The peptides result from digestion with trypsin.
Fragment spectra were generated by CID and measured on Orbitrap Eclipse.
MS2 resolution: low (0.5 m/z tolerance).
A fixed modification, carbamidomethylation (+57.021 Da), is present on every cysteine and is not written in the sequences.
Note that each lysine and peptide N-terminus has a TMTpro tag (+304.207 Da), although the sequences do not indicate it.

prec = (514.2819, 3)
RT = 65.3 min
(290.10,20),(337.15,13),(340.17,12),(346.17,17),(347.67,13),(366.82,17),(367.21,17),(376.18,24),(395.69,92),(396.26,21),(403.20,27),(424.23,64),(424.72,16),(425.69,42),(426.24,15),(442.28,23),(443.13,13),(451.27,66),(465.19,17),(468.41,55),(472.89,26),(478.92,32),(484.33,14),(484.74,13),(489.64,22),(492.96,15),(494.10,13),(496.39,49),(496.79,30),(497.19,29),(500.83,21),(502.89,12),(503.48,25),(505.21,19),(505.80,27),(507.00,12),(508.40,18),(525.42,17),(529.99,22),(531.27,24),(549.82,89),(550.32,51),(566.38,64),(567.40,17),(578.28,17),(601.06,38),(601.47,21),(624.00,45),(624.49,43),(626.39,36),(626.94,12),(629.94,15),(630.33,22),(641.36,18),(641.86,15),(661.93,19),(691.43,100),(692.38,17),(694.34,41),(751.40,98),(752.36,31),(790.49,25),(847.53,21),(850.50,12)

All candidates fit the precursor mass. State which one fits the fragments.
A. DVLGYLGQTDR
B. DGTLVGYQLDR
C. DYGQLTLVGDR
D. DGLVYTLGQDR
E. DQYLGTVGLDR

B, peptide DGTLVGYQLDR. The number of matched b and y ions is 2 for A, 13 for B, 2 for C, 2 for D and 3 for E.

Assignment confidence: almost certain, 99%
Explained peaks: y2+ = 290.10, y5++ = 347.67, y6++ = 376.18, b5++ = 395.69, y3+ = 403.20, b6++ = 424.23, y7++ = 425.69, b7++ = 505.80, y4+ = 531.27, a3+ = 550.32, b3+ = 578.28, b9++ = 626.39, b4+ = 691.43, b4+ isotope = 692.38, y5+ = 694.34, y6+ = 751.40, y6+ isotope = 752.36, b5+ = 790.49, b6+ = 847.53, y7+ = 850.50